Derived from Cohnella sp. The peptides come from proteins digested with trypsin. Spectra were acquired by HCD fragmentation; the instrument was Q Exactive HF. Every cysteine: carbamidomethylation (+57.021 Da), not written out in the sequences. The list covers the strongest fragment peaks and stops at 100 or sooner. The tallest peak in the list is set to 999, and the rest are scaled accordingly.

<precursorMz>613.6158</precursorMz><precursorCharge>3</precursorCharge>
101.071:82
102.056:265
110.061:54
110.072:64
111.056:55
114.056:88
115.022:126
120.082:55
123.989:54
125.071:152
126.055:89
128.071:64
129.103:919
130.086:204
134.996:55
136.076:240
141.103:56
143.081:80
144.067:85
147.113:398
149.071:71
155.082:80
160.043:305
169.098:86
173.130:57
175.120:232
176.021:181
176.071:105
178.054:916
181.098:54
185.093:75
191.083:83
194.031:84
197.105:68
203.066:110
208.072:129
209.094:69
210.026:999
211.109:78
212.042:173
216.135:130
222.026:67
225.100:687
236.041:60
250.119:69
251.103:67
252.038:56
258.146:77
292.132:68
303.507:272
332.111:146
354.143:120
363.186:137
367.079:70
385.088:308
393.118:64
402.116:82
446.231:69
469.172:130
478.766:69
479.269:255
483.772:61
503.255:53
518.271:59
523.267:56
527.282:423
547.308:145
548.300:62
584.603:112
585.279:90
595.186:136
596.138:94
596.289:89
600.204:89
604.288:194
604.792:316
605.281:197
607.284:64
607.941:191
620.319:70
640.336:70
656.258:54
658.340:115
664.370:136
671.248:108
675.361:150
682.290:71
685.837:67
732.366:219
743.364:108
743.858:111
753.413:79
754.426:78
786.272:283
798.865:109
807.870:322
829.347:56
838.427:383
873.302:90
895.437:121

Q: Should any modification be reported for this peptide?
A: Modifications to report: none.

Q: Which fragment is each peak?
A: y1 +K = 147.113 | y3 +SE = 363.186 | y5 +AL = 547.308 | y6 +Q = 675.361 | y7 +Y = 838.427 | y8²⁺ +K = 483.772 | y9²⁺ +S = 527.282 | y11²⁺ +AD = 620.319 | y12²⁺ +M = 685.837 | y14²⁺ +ED = 807.870 | y15³⁺ +H = 584.603 | b2 +SH = 225.100 | b3 +E = 354.143 | b4 +D = 469.172 | b5 +M = 600.204 | b6 +A = 671.248 | b7 +D = 786.272 | b8 +S = 873.302 | b12²⁺ = 682.290 | y1-H2O = 129.103 | y1-NH3 = 130.086 | y2-H2O = 258.146 | y6-NH3 = 658.340 | y9-H2O²⁺ = 518.271 | y14-H2O²⁺ = 798.865 | a2 = 197.105 | precursor-NH3³⁺ = 607.941 | imm Q = 101.071 | imm E = 102.056 | imm H = 110.072 | imm Y = 136.076

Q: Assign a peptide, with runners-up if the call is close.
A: {"SHEDMADSKYQALSEK": "99%"}